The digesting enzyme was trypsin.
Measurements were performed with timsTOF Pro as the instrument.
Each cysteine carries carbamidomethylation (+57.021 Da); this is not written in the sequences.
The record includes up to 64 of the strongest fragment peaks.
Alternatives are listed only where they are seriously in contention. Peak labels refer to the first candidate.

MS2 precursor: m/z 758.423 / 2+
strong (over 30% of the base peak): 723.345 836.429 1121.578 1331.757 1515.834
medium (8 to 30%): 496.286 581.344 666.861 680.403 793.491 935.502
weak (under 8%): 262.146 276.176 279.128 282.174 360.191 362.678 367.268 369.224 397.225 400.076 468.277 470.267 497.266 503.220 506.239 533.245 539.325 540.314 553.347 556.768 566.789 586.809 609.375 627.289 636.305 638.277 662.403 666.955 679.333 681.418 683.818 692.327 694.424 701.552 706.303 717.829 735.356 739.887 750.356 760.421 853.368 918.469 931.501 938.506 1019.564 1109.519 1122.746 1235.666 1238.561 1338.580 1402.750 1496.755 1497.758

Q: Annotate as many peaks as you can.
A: 360.19 is y3 +QGR, 497.27 is y4 +H, 723.35 is y6 +PE, 836.43 is y7 +L, 935.50 is y8 +V, 1121.58 is y9 +W, 1402.75 is y12 +API, 282.17 is b3 +LAP, 581.34 is b5 +IW, 680.40 is b6 +V, 793.49 is b7 +L, 918.47 is y8-NH3, 662.40 is b6-H2O, 553.35 is a5, 1515.83 is precursor, 496.29 is int(PIWV), 609.38 is int(PIWVL)

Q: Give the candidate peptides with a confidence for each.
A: LAPIWVLPEHQGR 99%

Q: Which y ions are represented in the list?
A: y3, y4, y6, y7, y8, y9 and y12.

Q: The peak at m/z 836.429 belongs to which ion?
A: m/z 836.429, ion y7, the last 7 residues (LPEHQGR), charge 1+.